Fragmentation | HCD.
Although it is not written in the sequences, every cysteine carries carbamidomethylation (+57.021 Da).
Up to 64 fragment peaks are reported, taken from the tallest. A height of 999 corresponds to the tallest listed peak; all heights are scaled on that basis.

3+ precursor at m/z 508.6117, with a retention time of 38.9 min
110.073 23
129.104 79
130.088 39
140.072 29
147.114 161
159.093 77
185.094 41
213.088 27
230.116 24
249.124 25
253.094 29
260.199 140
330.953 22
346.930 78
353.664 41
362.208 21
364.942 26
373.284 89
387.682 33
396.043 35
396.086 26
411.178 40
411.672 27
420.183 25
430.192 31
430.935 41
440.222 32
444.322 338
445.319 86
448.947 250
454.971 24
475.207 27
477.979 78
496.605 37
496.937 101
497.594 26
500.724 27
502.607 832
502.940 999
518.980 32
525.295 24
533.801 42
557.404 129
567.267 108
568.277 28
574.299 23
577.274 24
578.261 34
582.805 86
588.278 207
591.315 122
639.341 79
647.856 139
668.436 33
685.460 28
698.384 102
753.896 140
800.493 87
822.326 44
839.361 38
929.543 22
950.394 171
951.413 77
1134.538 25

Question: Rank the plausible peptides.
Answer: QTLDHEDQIALLK
Confidence in the match: 0.99
Other contenders: none

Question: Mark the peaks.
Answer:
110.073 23 imm H
129.104 79 y1-H2O
130.088 39 y1-NH3
140.072 29 unknown
147.114 161 y1
159.093 77 unknown
185.094 41 unknown
213.088 27 b2-NH3
230.116 24 b2
249.124 25 unknown
253.094 29 internal-DH
260.199 140 y2
330.953 22 unknown
346.930 78 unknown
353.664 41 b6-H2O 2+
362.208 21 unknown
364.942 26 unknown
373.284 89 y3
387.682 33 unknown
396.043 35 unknown
396.086 26 unknown
411.178 40 b7-H2O 2+
411.672 27 b7-NH3 2+
420.183 25 b7 2+
430.192 31 unknown
430.935 41 unknown
440.222 32 b4-H2O
444.322 338 y4
445.319 86 unknown
448.947 250 unknown
454.971 24 unknown
475.207 27 b8-H2O 2+
477.979 78 unknown
496.605 37 unknown
496.937 101 unknown
497.594 26 unknown
500.724 27 unknown
502.607 832 p-H2O 3+
502.940 999 p-NH3 3+
518.980 32 unknown
525.295 24 y9-NH3 2+
533.801 42 y9 2+
557.404 129 y5
567.267 108 b10-H2O 2+
568.277 28 unknown
574.299 23 unknown
577.274 24 b5-H2O
578.261 34 b5-NH3
582.805 86 y10-NH3 2+
588.278 207 unknown
591.315 122 y10 2+
639.341 79 y11-NH3 2+
647.856 139 y11 2+
668.436 33 y6-NH3
685.460 28 y6
698.384 102 y12 2+
753.896 140 unknown
800.493 87 y7
822.326 44 b7-NH3
839.361 38 b7
929.543 22 y8
950.394 171 b8-NH3
951.413 77 unknown
1134.538 25 unknown

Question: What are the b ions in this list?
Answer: b2 and b7.

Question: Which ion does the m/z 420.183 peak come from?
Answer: What appears at m/z 420.183 is b7 2+, namely the first 7 residues (QTLDHED), charge 2+.

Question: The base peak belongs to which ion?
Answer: That peak, m/z 502.940, is p-NH3 3+: the whole peptide after loss of ammonia.

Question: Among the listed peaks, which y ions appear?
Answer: y1, y2, y3, y4, y5, y6, y7, y8, y9, y10, y11 and y12.